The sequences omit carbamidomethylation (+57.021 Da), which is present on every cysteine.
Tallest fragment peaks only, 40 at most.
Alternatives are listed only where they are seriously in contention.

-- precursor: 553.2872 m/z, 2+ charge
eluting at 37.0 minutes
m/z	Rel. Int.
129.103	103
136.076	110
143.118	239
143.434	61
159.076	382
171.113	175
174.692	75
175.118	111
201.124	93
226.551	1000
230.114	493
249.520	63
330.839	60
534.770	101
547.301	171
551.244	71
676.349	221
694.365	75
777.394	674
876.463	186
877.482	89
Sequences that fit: {"TGAVTELVCR": "99%"}
PTMs: only the fixed ones | Elemental formula: C45H80N14O16S | Calculated mass: 1104.5597 Da | Error: +0.1 ppm | Backbone bonds with an ion: 6 of 9 | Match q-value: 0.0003 | From protein: glutamine--tRNA ligase (FOMPIDRAFT_1115624, S8FQS4)
Annotation:
143.12 → int AV-CO
159.08 → b2
171.11 → int AV
175.12 → y1
201.12 → int VT
230.11 → b3
547.30 → y4
676.35 → y5
777.39 → y6
876.46 → y7

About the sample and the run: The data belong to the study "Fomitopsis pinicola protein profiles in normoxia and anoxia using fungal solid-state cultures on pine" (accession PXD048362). Organism: Fomitopsis pinicola. Proteolysis: trypsin. Note that the instrument was Orbitrap Exploris 480.